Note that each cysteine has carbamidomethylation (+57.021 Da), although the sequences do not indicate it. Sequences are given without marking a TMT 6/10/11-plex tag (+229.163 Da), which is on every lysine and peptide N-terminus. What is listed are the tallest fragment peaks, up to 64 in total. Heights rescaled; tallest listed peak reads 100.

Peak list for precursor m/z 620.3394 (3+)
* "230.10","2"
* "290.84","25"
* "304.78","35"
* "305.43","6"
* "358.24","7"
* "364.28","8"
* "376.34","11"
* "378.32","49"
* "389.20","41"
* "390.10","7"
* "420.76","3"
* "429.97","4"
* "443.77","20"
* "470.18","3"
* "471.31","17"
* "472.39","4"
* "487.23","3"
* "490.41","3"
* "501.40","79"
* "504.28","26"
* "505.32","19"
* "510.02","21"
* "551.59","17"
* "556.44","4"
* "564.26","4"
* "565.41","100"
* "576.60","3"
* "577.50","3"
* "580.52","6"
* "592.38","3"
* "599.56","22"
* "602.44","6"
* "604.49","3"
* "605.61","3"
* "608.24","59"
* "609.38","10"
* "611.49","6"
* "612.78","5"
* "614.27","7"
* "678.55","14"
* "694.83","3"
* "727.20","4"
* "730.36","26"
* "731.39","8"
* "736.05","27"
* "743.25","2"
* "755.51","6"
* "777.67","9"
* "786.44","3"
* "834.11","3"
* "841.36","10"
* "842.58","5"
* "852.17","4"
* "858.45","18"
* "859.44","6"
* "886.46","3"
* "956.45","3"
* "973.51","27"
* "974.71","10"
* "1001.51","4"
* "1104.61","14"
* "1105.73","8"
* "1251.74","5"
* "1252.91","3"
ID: QLHFMDQLLDTIR
Certainty: 99%
Other candidates: none in contention
Formula: C80[13C]4H136N21[15N]O23S; Precursor mass error: -0.5 ppm; Share of listed intensity explained: 74%; Cleavages seen: 10 of 12; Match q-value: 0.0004; Organism: Homo sapiens; Residues whose order the peaks leave open: I12-R13
Peak identities:
389.20: y3
504.28: y4
730.36: y6
858.45: y7
429.97: y7++
973.51: y8
1104.61: y9
1251.74: y10
694.83: y11++
358.24: b1
471.31: b2
608.24: b3
304.78: b3++
755.51: b4
378.32: b4++
886.46: b5
443.77: b5++
1001.51: b6
501.40: b6++
565.41: b7++
678.55: b9++
736.05: b10++
786.44: b11++
420.76: y7-H2O++
956.45: y8-NH3
612.78: b8-H2O++
777.67: b11-H2O++ or b11-NH3++
390.10: y3 13C
472.39: b2 13C
609.38: b3 13C
731.39: y6 13C
859.44: y7 13C
1105.73: y9 13C
1252.91: y10 13C

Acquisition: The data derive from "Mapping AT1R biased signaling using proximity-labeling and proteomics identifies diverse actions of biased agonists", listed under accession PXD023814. The sample analysed here came from Homo sapiens. Recorded for this sample: material: cells (streptavidin-enriched proximity-labeled proteins); genotype: doxycycline-inducible AT1R-APEX overexpression; extract: biotin-streptavidin enrichment; method: TMT multiplexed labeling, Orbitrap. The peptides result from digestion with trypsin. Fragmentation was carried out by CID. MS2 resolution: low (0.5 m/z tolerance).